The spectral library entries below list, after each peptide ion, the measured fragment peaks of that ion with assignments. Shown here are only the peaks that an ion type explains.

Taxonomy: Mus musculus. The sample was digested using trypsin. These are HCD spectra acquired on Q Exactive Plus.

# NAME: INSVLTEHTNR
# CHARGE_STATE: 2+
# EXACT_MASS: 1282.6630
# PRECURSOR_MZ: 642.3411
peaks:
110.072 = 25 <imm H>;
175.119 = 43 <y1>;
187.108 = 13 <internal-SV>;
202.084 = 15 <internal-NS>;
211.108 = 22 <b2-NH3>;
215.139 = 15 <internal-LT>;
216.098 = 42 <internal-TN>;
228.134 = 66 <b2>;
297.156 = 39 <b3-H2O>;
301.153 = 17 <internal-NSV>;
315.167 = 53 <b3>;
390.213 = 23 <y3>;
396.225 = 27 <b4-H2O>;
397.209 = 17 <b4-NH3>;
527.271 = 39 <y4>;
528.774 = 13 <y9++>;
585.803 = 26 <y10++>;
633.828 = 14 <prec-NH3++>;
656.309 = 43 <y5>;
757.360 = 92 <y6>;
870.443 = 100 <y7>;
969.504 = 36 <y8>;
1056.547 = 55 <y9>
//
ID confidence: 0.99